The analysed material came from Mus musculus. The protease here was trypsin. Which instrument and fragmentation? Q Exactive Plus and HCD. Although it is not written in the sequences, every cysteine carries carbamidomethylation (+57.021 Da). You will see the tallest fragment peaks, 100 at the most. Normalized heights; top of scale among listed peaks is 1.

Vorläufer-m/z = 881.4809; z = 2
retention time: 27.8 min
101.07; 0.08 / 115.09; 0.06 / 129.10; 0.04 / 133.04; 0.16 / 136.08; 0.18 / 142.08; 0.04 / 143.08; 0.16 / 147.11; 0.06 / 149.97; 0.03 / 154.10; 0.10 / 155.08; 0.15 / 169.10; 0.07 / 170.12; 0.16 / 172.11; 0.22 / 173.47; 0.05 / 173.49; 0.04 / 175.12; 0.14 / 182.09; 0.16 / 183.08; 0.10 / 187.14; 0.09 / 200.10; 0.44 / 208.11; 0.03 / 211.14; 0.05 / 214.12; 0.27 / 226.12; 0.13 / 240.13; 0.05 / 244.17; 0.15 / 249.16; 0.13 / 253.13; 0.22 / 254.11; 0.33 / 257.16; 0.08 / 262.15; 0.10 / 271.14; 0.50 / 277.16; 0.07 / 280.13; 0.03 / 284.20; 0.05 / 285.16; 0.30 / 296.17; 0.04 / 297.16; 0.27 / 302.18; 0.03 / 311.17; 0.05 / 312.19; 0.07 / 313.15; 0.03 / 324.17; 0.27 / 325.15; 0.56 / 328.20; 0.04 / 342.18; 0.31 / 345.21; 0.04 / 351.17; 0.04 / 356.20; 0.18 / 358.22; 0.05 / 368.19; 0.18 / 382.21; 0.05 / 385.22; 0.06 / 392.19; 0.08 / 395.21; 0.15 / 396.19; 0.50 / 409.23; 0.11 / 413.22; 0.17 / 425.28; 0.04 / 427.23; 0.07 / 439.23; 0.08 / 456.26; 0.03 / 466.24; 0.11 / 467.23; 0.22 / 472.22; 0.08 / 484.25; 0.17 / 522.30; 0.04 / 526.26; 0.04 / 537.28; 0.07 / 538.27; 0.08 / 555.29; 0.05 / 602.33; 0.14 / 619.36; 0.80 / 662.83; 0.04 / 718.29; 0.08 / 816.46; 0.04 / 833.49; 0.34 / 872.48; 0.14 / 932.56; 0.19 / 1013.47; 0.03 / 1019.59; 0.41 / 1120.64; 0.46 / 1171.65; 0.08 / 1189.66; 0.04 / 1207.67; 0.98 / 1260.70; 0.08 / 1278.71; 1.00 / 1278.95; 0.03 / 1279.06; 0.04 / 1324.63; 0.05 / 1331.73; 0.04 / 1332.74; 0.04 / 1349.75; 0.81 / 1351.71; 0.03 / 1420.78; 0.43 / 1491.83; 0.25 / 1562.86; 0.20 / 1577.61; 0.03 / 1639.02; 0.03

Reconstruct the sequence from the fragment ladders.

For precursor m/z 881.4809 and charge 2+: neutral mass 1760.947 Da.

Stepping through the y ions from the C-terminus, beginning from water plus a proton (19.018):
y1 175.12: +156.10 = R
y2 262.15: +87.03 = S
y3 409.23: +147.08 = F
y4 522.30: +113.07 = L/I
y5 619.36: +97.06 = P
y(n) 833.49: +214.13 = a gap that fits L/I + T (order open)
y(n) 932.56: +99.07 = V
y(n) 1019.59: +87.03 = S
y(n) 1120.64: +101.05 = T
y(n) 1207.67: +87.03 = S
y(n) 1278.71: +71.04 = A
y(n) 1349.75: +71.04 = A
y(n) 1420.78: +71.03 = A
y(n) 1491.83: +71.05 = A
y(n) 1562.86: +71.03 = A
End of the y ladder to MH+: 199.09 = a gap that fits A + Q (order open)

b series, N-terminal end first, starting from the mass of a proton (1.007):
b2 200.10: +199.09 = a gap that fits A + Q (order open)
b3 271.14: +71.04 = A
b4 342.18: +71.04 = A
b5 413.22: +71.04 = A
b6 484.25: +71.03 = A
b7 555.29: +71.04 = A

These singly charged ions give only part of the sequence: {199.09}AAAAASTSV{214.13}PLFSR. L stands for leucine or isoleucine, which have the same mass.

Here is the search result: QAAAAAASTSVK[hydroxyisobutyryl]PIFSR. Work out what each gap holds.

Gap 199.09 -> QA (199.096)
Gap 214.13 -> K[hydroxyisobutyryl] (214.132)
The peptide's calculated mass is 1760.942 Da.

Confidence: 0.90
Marked peaks: 101.07 [a1]; 115.09 [AA-CO internal]; 143.08 [AA internal]; 172.11 [a2]; 175.12 [y1]; 182.09 [b2-H2O]; 183.08 [b2-NH3]; 200.10 [b2]; 211.14 [PI internal]; 214.12 [AAA internal]; 253.13 [b3-H2O]; 254.11 [b3-NH3]; 262.15 [y2]; 271.14 [b3]; 284.20 [K[hydroxyisobutyryl]P-CO internal]; 285.16 [AAAA internal]; 312.19 [K[hydroxyisobutyryl]P internal]; 324.17 [b4-H2O]; 325.15 [b4-NH3]; 342.18 [b4]; 358.22 [PIF internal]; 385.22 [a5]; 392.19 [y3-NH3]; 395.21 [b5-H2O]; 396.19 [b5-NH3]; 409.23 [y3]; 413.22 [b5]; 425.28 [K[hydroxyisobutyryl]PI internal]; 456.26 [a6]; 466.24 [b6-H2O]; 467.23 [b6-NH3]; 484.25 [b6]; 522.30 [y4]; 537.28 [b7-H2O]; 538.27 [b7-NH3]; 555.29 [b7]; 602.33 [y5-NH3]; 619.36 [y5]; 816.46 [y6-NH3]; 833.49 [y6]; 872.48 [parent-H2O++]; 932.56 [y7]; 1019.59 [y8]; 1120.64 [y9]; 1189.66 [y10-H2O]; 1207.67 [y10]; 1260.70 [y11-H2O]; 1278.71 [y11]; 1331.73 [y12-H2O]; 1332.74 [y12-H2O M+1]; 1349.75 [y12]; 1420.78 [y13]; 1491.83 [y14]; 1562.86 [y15]